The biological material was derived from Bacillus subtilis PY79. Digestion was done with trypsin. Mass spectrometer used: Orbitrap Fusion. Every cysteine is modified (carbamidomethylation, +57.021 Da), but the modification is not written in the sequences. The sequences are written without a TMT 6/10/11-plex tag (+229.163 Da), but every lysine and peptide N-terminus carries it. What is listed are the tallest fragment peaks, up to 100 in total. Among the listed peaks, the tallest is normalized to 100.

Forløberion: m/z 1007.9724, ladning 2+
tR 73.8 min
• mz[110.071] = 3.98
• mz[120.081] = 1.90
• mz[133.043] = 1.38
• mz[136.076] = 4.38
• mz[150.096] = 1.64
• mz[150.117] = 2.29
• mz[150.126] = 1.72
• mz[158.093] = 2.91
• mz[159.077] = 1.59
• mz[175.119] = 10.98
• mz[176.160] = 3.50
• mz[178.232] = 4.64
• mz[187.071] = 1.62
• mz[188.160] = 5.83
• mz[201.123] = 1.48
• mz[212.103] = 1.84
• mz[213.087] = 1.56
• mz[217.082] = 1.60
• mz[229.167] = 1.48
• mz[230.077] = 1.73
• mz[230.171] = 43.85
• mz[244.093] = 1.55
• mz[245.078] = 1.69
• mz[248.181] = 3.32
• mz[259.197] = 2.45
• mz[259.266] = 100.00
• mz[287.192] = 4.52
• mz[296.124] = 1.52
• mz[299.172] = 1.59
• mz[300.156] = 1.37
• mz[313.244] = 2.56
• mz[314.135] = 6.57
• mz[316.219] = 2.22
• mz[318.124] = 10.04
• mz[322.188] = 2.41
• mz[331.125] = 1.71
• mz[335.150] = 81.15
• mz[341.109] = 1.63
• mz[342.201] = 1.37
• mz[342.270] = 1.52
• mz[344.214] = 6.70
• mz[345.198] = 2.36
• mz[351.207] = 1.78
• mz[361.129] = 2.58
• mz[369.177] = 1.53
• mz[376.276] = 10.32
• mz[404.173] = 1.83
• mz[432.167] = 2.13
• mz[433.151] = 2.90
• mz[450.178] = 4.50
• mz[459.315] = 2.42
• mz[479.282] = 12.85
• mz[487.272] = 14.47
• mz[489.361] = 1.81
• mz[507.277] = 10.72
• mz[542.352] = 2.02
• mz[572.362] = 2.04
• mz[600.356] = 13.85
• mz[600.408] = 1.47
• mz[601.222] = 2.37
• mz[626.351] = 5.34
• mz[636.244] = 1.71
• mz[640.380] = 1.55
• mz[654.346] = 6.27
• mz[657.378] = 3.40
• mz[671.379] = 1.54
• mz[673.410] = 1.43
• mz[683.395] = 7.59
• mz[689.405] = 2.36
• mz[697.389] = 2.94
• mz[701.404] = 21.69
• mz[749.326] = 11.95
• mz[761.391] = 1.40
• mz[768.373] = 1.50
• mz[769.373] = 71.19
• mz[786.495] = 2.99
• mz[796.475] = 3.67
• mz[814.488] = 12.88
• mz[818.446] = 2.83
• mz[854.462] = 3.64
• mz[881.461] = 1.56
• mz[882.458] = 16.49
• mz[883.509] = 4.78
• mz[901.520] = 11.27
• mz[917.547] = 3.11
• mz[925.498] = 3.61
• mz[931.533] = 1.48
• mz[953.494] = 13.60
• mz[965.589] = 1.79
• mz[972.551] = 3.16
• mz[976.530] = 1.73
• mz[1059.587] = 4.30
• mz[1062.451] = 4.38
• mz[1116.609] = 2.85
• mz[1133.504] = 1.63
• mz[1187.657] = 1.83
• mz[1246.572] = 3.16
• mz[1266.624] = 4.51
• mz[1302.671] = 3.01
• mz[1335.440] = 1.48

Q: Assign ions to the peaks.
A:
ion	m/z
y(1) +R	175.119
y(2) +C	335.150
y(3) +N(+0.98)	450.178
y(5) +GE	636.244
y(6) +L	749.326
y(9) +PTD	1062.451
y(11) +LA	1246.572
b(1) +G	287.192
b(2) +G	344.214
b(3) +Y	507.277
b(4) +F	654.346
b(5) +D	769.373
b(6) +L	882.458
b(7) +A	953.494
b(10) +PTD	1266.624
y(1)-NH3	158.093
y(2)-NH3	318.124
y(3)-H2O	432.167
y(3)-NH3	433.151
a(1)	259.197
a(2)	316.219
a(3)	479.282
a(4)	626.351
a(6)	854.462
a(7)	925.498
int. GE-CO	159.077
int. GE	187.071
int. TD	217.082
int. EN(+0.98)	245.078
int. PTD-H2O	296.124
int. DLA	300.156
int. PTD	314.135
Imm-F	120.081
Imm-C(cam)	133.043
Imm-Y	136.076
cleaved tag	230.171

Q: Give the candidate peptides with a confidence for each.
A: GGYFDLAPTDLGEN(+0.98)CR - high